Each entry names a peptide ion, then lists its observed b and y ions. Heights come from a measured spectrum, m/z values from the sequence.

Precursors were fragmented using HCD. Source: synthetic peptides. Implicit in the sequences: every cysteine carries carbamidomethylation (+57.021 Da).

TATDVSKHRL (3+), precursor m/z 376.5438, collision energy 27
173.092	270	b2
213.135	50	y3 2+
277.182	30	y4 2+
288.203	90	y2
320.698	130	y5 2+
370.232	370	y6 2+
389.167	10	b4
425.262	470	y3
427.746	290	y7 2+
478.270	999	y8 2+
513.788	609	y9 2+
553.357	220	y4
640.389	709	y5
739.457	200	y6
854.484	170	y7

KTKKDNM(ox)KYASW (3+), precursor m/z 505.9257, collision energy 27
205.097	533	y1
292.129	333	y2
612.824	400	b10 2+
643.814	266	y10 2+
656.340	999	b11 2+
694.337	999	y11 2+

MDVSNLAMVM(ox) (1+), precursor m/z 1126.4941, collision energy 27
166.053	290	y1
265.122	350	y2
346.143	140	b3
396.162	250	y3
433.175	40	b4
467.199	230	y4
547.218	160	b5
580.283	190	y5
660.302	609	b6
731.339	999	b7
781.358	50	y7
862.380	629	b8
961.448	380	b9

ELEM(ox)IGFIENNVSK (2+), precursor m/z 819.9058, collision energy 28
147.113	30	y1
234.145	160	y2
243.134	100	b2
333.213	40	y3
372.177	110	b3
447.256	60	y4
519.212	170	b4
560.803	10	y10 2+
561.299	150	y5
632.296	60	b5
634.321	30	y11 2+
689.317	30	b6
690.342	280	y6
698.842	30	y12 2+
803.426	290	y7
836.386	40	b7
949.470	20	b8
950.494	190	y8
1007.516	999	y9
1120.600	270	y10
1267.635	90	y11
1396.678	40	y12

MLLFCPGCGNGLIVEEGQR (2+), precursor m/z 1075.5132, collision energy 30
175.119	60	y1
245.132	539	b2
358.216	500	b3
360.199	140	y3
489.242	170	y4
505.284	140	b4
618.284	270	y5
665.315	90	b5
717.353	310	y6
743.359	719	y14 2+
823.375	320	y15 2+
830.437	240	y7
943.521	40	y8
1000.542	140	y9
1114.585	40	y10
1171.607	200	y11
1331.637	50	y12
1388.659	130	y13
1485.711	999	y14
1645.742	200	y15
1792.811	50	y16

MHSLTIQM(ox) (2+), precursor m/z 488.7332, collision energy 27
166.053	999	y1
294.112	130	y2
342.181	80	b6 2+
406.210	40	b7 2+
407.196	20	y3
570.270	260	b5
683.354	330	b6
811.413	200	b7

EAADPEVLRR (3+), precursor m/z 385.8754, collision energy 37
175.119	190	y1
272.190	130	y4 2+
331.220	10	y2
336.711	60	y5 2+
385.238	999	y6 2+
442.751	30	y7 2+
444.304	30	y3
478.270	20	y8 2+
543.373	50	y4
672.415	50	y5
769.468	10	y6

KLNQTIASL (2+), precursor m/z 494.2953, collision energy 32
132.102	619	y1
219.134	999	y2
242.186	30	b2
290.171	80	y3
293.171	70	b5 2+
349.713	30	b6 2+
356.229	40	b3
428.748	20	b8 2+
484.288	100	b4
585.336	380	b5
698.420	370	b6
769.457	380	b7
856.489	140	b8

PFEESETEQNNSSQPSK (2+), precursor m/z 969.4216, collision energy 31
147.113	110	y1
234.145	130	y2
245.128	460	b2
331.198	999	y3
374.171	420	b3
459.256	50	y4
503.214	330	b4
546.288	120	y5
590.246	100	b5
633.320	120	y6
719.288	90	b6
747.363	120	y7
820.336	60	b7
861.406	190	y8
949.379	70	b8
989.465	170	y9
1077.437	60	b9
1118.507	200	y10
1191.480	30	b10
1219.555	300	y11
1305.523	20	b11
1348.598	140	y12
1392.555	20	b12
1435.630	210	y13
1564.672	110	y14
1607.646	30	b14
1693.715	130	y15

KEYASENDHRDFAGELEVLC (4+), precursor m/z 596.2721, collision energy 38
179.048	999	y1
258.145	30	b2
292.133	160	y2
421.208	30	b3
492.245	30	b4
540.906	20	b14 3+
579.277	10	b5
583.920	60	b15 3+
621.615	10	b16 3+
673.292	30	b11 2+
708.320	20	b6
746.826	90	b12 2+
782.345	40	b13 2+
810.856	70	b14 2+
875.377	300	b15 2+
931.919	70	b16 2+
937.390	60	b8
996.440	80	b17 2+

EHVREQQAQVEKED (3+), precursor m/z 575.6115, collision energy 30
134.045	211	y1
263.087	189	y2
267.109	699	b2
390.193	222	b6 2+
391.182	533	y3
454.223	655	b7 2+
489.741	611	b8 2+
520.225	433	y4
553.771	833	b9 2+
603.305	278	b10 2+
619.293	477	y5
667.826	278	b11 2+
680.329	433	y11 2+
729.863	999	y12 2+
747.352	488	y6
779.379	166	b6
818.389	433	y7
978.475	278	b8

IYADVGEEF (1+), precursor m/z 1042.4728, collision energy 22
277.155	70	b2
295.129	40	y2
348.192	50	b3
424.171	30	y3
463.219	340	b4
481.193	90	y4
562.287	799	b5
580.261	360	y5
619.309	240	b6
695.288	260	y6
748.351	749	b7
766.325	330	y7
877.394	999	b8
929.389	50	y8

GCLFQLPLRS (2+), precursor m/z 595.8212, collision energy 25
218.059	539	b2
262.151	70	y2
331.143	460	b3
357.219	20	y6 2+
375.235	20	y3
430.753	20	y7 2+
472.288	999	y4
478.212	140	b4
487.295	70	y8 2+
543.300	70	b9 2+
567.310	80	y9 2+
585.372	519	y5
606.270	100	b5
713.430	679	y6
719.354	240	b6
816.407	10	b7
860.499	799	y7
929.491	20	b8
973.583	450	y8